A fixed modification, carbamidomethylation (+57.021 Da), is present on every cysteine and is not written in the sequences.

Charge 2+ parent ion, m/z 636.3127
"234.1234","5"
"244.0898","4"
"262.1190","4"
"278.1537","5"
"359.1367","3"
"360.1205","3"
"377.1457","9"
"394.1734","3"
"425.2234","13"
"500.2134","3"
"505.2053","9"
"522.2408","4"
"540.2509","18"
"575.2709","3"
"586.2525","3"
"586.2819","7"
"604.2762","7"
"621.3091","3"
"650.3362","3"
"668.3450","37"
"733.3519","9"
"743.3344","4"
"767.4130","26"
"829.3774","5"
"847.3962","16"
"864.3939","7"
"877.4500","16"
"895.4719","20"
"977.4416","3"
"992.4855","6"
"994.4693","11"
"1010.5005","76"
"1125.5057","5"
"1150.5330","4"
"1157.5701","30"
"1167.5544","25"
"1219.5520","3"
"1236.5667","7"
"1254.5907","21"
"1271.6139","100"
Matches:
* NFDQVKDFMK: 99%
Formula: C57H86N14O17S; Calculated monoisotopic mass: 1270.6016 Da; Error: +7.3 ppm; Explained intensity: 76%; Bonds covered: 9 of 9; Protein match: Thiol-activated cytolysin (D1632_06860, A0A3M7LD21); Protein positions: 333-342; Protein's organism: Chryseobacterium nematophagum; Order not fixed by the main ion series: none
Ions assigned: 234.1234 = a2, 262.1190 = b2, 278.1537 = y2, 359.1367 = b3-H2O, 360.1205 = b3-NH3, 377.1457 = b3, 425.2234 = y3, 505.2053 = b4, 522.2408 = y4-H2O, 540.2509 = y4, 604.2762 = b5, 650.3362 = y5-H2O, 668.3450 = y5, 767.4130 = y6, 847.3962 = b7, 895.4719 = y7, 977.4416 = b8-NH3, 992.4855 = y8-H2O, 994.4693 = b8, 1010.5005 = y8, 1125.5057 = b9, 1157.5701 = y9, 1271.6139 = parent

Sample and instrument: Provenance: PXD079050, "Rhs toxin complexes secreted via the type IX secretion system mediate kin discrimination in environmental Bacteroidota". The material is from Chryseobacterium nematophagum. Recorded for this sample: material: culture supernatant (secreted proteins); genotype: wild type; time: overnight culture; extract: TCA precipitation. The protease used was trypsin. Measured on timsTOF HT.